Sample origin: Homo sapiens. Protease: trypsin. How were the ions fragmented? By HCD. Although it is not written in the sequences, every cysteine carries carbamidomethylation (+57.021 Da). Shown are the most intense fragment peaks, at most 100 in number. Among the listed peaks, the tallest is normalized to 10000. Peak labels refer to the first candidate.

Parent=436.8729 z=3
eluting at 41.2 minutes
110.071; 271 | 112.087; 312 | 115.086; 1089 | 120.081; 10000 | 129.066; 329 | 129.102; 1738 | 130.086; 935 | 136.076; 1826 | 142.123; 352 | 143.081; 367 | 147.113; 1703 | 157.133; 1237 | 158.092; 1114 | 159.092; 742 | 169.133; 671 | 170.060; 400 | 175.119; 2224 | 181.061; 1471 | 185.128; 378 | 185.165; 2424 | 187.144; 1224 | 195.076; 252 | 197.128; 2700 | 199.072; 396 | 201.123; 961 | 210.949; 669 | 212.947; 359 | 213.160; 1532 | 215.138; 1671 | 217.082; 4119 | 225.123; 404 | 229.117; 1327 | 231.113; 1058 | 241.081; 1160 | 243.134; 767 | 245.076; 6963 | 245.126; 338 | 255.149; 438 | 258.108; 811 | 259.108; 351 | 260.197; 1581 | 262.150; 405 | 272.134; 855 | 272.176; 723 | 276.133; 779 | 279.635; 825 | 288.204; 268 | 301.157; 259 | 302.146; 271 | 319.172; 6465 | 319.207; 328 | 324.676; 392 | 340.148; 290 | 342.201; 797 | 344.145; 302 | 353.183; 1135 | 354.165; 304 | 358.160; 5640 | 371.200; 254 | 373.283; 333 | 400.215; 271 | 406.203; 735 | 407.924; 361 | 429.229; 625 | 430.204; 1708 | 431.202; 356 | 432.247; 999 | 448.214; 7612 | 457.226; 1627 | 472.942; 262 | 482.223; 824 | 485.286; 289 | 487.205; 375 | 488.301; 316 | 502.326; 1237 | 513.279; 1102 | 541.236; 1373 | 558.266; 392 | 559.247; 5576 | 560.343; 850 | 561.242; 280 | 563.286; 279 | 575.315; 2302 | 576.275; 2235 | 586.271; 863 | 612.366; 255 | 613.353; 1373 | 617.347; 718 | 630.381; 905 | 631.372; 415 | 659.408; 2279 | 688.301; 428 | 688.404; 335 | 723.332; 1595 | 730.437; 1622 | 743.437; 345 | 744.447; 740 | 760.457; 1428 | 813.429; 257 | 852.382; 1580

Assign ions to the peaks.
112.087 is R-NH3 immonium, 120.081 is F immonium, 158.092 is y1-NH3, 175.119 is y1, 185.165 is internal LV-CO, 201.123 is internal VE-CO, 213.160 is internal LV, 215.138 is internal EL-CO, 217.082 is a2, 225.123 is internal EL-H2O, 229.117 is internal VE, 243.134 is internal EL, 245.076 is b2, 245.126 is y2-NH3, 258.108 is internal QE, 262.150 is y2, 276.133 is internal FQ, 279.635 is y5-H2O^2, 301.157 is y3-H2O, 302.146 is y3-NH3, 319.172 is y3, 340.148 is b3-H2O, 342.201 is internal ELV, 358.160 is b3, 430.204 is y4-H2O, 431.202 is precursor-NH3^3, 448.214 is y4, 457.226 is b4, 558.266 is y5-H2O, 559.247 is y5-NH3, 576.275 is y5, 586.271 is b5, 852.382 is y7

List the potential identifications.
DELVEFQEGSR, probability 0.99

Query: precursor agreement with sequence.
The calculated m/z equals 436.8737; accordingly, the error equals -1.9 ppm.

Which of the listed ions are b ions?
b2, b3, b4 and b5.

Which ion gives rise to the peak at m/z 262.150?
The peak at m/z 262.150 is the ion y2, which here means the last 2 residues (SR), charge 1+.

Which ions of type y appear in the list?
y1, y2, y3, y4, y5 and y7.